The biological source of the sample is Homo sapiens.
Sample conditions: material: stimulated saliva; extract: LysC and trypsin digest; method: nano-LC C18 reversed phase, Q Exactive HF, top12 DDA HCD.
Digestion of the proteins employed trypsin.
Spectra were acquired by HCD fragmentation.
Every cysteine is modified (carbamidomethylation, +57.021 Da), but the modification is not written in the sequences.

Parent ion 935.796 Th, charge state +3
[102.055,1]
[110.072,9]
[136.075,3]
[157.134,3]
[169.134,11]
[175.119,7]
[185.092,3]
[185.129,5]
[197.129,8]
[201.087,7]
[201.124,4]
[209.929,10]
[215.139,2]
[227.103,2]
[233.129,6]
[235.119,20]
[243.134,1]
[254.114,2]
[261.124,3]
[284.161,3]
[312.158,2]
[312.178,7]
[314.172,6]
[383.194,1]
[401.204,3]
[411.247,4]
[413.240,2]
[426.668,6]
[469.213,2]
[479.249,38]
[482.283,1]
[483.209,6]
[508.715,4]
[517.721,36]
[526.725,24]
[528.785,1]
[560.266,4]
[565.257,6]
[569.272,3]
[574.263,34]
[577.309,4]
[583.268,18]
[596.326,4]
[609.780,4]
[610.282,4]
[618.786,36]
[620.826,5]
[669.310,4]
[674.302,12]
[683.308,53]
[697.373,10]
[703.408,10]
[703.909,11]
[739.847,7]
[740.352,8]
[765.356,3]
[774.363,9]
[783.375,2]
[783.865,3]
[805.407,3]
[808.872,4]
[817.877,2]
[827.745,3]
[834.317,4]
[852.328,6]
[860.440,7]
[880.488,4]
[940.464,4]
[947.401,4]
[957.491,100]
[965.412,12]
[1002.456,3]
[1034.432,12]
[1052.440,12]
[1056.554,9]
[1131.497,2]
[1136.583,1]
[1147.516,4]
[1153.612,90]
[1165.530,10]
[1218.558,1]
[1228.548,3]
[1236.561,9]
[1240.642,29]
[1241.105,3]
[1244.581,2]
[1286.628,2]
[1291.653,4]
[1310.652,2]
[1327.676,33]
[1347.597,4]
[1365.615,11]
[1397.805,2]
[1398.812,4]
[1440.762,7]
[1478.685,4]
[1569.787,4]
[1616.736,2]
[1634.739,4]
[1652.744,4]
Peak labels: y1 +R at 175.12, y2 +H at 312.18, y3 +V at 411.25, y4 +A at 482.28, y5 +N at 596.33, y6 +T at 697.37, y7 +Y at 860.44, y8 +P at 957.49, y8++ at 479.25, y9 +V at 1056.55, y9++ at 528.79, y10 +P at 1153.61, y10++ at 577.31, y11 +S at 1240.64, y11++ at 620.83, y12 +S at 1327.68, y13 +L at 1440.76, b2 +HP at 235.12, b7 at 852.33, b7++ at 426.67, b8 +I at 965.41, b8++ at 483.21, b9 +S at 1052.44, b9++ at 526.73, b10 +L at 1165.53, b10++ at 583.27, b11 +A at 1236.56, b11++ at 618.79, b12 +E at 1365.62, b12++ at 683.31, b13 +L at 1478.69, b13++ at 739.85, b15 +SS at 1652.74, y4-NH3++ at 233.13, y8-NH3 at 940.46, y10-NH3 at 1136.58, y12-NH3 at 1310.65, b7-H2O at 834.32, b8-H2O at 947.40, b9-H2O at 1034.43, b9-H2O++ at 517.72, b10-H2O at 1147.52, b10-H2O++ at 574.26, b11-H2O at 1218.56, b11-H2O++ at 609.78, b12-H2O at 1347.60, b12-H2O++ at 674.30, b14-H2O++ at 774.36, b15-H2O at 1634.74, b15-H2O++ at 817.88, int LA-CO at 157.13, int PV-CO at 169.13, int PS at 185.09, int LA at 185.13, int PV at 197.13, int AE at 201.09, int IS at 201.12, int EL-CO at 215.14, int EL at 243.13, int PY at 261.12, int SPV at 284.16, int LAE at 314.17, int SLAE at 401.20, imm E at 102.06, imm H at 110.07, imm Y at 136.08, b11-H2O++ M+1 at 610.28, b13++ M+1 at 740.35
Match: HPSHDYDISLAELSSPVPYTNAVHR, probability 99%
Modified residues: none
Calculated mass: 2804.3518 Da
Matched intensity: 88%
Bond coverage: 19 of 24
Taxon: Homo sapiens